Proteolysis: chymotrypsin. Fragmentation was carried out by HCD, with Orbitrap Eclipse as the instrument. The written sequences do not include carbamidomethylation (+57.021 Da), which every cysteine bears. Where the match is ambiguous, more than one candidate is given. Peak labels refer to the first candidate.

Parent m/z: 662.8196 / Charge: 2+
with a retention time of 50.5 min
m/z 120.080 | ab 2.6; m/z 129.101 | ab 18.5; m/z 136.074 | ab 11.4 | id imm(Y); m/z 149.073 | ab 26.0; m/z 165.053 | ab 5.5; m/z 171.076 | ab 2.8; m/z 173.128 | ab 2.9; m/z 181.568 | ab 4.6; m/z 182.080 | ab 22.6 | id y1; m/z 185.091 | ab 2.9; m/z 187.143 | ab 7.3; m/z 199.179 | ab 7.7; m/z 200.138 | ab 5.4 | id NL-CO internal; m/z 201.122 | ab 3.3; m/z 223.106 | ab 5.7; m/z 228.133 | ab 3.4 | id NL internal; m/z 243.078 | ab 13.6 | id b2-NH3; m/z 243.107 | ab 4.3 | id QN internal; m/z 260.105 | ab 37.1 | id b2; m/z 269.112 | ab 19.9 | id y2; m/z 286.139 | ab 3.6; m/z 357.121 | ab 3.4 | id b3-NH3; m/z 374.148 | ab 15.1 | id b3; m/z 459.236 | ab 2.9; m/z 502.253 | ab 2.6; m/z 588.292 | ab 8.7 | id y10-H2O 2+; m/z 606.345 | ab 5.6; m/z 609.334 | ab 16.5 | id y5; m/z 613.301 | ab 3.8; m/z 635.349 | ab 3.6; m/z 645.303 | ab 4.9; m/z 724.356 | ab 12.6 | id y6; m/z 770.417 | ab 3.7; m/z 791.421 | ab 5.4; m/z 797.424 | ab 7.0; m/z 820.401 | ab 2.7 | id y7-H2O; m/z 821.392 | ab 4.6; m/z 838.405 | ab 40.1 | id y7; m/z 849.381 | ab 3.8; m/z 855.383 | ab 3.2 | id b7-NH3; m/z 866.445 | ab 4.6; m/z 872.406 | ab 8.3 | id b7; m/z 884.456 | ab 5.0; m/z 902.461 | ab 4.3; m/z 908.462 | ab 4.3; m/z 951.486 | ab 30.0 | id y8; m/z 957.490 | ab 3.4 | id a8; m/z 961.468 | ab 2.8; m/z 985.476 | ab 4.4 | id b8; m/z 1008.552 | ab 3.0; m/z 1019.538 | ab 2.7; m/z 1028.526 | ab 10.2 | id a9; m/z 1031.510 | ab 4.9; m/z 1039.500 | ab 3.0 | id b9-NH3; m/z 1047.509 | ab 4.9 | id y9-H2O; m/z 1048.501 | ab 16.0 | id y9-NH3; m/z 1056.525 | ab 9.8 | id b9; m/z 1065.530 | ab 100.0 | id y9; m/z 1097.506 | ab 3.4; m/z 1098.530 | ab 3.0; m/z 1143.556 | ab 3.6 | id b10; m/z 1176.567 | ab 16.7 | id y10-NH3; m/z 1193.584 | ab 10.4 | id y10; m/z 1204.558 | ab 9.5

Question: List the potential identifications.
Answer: MQNLNDRLASY (99%)

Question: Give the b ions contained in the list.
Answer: b2, b3, b7, b8, b9 and b10.

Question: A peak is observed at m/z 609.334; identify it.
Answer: The peak at m/z 609.334 belongs to y5, i.e. the last 5 residues (RLASY), charge 1+.

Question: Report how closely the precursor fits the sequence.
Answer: Against the calculated m/z of 662.8193, the error is +0.4 ppm.